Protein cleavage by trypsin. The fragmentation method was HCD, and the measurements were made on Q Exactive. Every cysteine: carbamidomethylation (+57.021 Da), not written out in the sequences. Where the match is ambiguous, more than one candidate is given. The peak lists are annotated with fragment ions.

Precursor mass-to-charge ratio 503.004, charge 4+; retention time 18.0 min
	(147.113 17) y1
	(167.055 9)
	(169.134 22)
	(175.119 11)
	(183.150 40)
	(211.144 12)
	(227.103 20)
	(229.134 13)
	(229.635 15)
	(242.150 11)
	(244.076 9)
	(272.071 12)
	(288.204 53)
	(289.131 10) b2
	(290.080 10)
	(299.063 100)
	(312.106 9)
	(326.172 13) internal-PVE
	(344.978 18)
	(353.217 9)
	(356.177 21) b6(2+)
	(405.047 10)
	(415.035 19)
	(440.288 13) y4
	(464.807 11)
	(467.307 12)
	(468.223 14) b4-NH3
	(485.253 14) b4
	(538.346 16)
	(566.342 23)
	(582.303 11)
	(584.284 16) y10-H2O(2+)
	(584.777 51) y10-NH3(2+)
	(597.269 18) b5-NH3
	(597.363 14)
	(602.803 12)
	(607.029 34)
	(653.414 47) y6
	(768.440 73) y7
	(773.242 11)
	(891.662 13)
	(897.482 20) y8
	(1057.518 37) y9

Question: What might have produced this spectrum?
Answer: CKPVEPLQCEN(deam)GRPPVK [confident, 99%]

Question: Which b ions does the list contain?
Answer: b2, b4 and b6.

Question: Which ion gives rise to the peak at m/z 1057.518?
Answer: The signal at m/z 1057.518 is annotated y9: the last 9 residues (CENGRPPVK), charge 1+.